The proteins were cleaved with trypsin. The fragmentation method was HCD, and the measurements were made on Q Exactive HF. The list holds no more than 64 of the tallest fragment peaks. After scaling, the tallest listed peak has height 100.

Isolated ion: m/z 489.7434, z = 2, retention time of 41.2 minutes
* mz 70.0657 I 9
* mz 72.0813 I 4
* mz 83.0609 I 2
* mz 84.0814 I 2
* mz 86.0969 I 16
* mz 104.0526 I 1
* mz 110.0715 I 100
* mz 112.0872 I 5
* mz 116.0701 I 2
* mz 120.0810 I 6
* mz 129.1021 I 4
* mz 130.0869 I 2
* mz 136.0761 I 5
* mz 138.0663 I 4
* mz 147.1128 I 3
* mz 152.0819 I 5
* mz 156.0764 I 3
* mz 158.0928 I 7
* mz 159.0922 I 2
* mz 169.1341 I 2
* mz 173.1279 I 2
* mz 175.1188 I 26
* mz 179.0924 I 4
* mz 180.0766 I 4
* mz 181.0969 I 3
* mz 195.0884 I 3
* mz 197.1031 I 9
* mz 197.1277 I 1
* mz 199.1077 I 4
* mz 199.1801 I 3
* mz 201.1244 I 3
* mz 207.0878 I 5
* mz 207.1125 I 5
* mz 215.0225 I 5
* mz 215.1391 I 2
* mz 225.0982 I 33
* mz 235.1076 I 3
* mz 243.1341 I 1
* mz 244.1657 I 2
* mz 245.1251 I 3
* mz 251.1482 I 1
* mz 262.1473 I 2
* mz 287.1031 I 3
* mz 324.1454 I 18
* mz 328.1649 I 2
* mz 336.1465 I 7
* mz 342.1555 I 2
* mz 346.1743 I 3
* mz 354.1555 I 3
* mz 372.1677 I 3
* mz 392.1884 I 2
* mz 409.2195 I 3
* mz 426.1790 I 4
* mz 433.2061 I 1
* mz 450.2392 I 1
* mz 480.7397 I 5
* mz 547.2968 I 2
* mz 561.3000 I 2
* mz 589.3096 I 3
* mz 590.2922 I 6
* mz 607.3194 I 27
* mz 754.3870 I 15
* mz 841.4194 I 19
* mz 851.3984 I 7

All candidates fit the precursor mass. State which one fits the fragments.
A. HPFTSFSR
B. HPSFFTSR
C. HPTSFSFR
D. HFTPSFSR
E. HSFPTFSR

Answer: E
Count the b and y ions that match: 4 for A, 3 for B, 3 for C, 4 for D and 8 for E.

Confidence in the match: very high, 99%
Fragment ions: y_1 175.1188; y_2 262.1473; y_3 409.2195; y_5 607.3194; y_6 754.3870; y_7 841.4194; b_2 225.0982; b_3 372.1677; y_1-NH3 158.0928; y_2-NH3 245.1251; y_3-NH3 392.1884; y_5-H2O 589.3096; y_5-NH3 590.2922; b_2-H2O 207.0878; b_3-H2O 354.1555; a_2 197.1031; prec-H2O++ 480.7397; int(PT-H2O) 181.0969; int(PT) 199.1077; int(SF-CO) 207.1125; int(SF) 235.1076; int(FPT-H2O) 328.1649; int(FPT) 346.1743; int(SFPT) 433.2061; immonium P 70.0657; immonium H 110.0715; immonium R-NH3 112.0872; immonium F 120.0810